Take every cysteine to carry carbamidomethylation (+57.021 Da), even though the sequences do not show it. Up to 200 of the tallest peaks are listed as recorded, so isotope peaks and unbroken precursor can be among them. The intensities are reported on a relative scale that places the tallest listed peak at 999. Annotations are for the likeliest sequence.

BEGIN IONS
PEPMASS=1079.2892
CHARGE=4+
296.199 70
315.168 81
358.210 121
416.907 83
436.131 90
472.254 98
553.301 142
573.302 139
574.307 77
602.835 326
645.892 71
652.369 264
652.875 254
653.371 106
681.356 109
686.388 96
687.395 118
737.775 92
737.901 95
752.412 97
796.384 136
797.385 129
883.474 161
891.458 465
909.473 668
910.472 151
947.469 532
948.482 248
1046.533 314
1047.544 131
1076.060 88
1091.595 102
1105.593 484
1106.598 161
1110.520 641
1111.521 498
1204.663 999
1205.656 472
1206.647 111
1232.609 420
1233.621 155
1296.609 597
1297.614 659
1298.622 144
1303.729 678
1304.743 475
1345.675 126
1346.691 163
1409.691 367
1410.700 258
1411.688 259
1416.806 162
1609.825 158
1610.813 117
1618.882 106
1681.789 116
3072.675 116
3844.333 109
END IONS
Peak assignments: nothing assigned
ID: no peptide assigned
Observed mass: 4313.128 Da

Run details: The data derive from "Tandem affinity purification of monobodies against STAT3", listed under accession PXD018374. Species sampled: Homo sapiens. The experiment used Q Exactive as its mass spectrometer.